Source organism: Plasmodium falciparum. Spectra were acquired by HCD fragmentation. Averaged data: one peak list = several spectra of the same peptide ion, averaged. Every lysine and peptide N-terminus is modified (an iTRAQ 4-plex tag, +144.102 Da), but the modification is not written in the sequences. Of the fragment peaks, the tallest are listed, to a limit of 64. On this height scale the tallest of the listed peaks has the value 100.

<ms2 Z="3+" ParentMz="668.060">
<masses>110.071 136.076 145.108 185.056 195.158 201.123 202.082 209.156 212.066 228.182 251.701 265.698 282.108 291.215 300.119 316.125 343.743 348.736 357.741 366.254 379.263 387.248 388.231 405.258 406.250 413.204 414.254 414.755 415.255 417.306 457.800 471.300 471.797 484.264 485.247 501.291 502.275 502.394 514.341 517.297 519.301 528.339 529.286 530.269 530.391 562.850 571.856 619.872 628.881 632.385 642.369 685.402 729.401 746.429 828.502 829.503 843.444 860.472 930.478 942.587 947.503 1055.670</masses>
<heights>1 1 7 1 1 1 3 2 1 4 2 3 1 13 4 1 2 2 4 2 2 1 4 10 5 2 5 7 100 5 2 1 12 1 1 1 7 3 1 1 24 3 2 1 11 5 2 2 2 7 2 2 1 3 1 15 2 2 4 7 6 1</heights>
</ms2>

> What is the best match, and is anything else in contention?
KIPSDIISNNINNK
Match confidence: almost certain, 99%

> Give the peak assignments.
145.108 = intact tag | 201.123 = internal IS | 202.082 = internal SN | 209.156 = b1 2+ | 265.698 = b2 2+ | 282.108 = internal PSD-H2O | 291.215 = y1 | 300.119 = internal PSD | 316.125 = internal SNN | 348.736 = b4-H2O 2+ | 357.741 = b4 2+ | 387.248 = y2-H2O | 388.231 = y2-NH3 | 405.258 = y2 | 406.250 = b5-H2O 2+ | 413.204 = internal IPSD | 415.255 = b5 2+ | 417.306 = b1 | 471.797 = b6 2+ | 501.291 = y3-H2O | 502.275 = y3-NH3 | 502.394 = a2 | 519.301 = y3 | 528.339 = b7 2+ | 529.286 = y13 3+ | 530.391 = b2 | 562.850 = b8-H2O 2+ | 571.856 = b8 2+ | 619.872 = b9-H2O 2+ | 628.881 = b9 2+ | 632.385 = y4 | 729.401 = y5-NH3 | 746.429 = y5 | 829.503 = b5 | 843.444 = y6-NH3 | 860.472 = y6 | 930.478 = y7-NH3 | 942.587 = b6 | 947.503 = y7 | 1055.670 = b7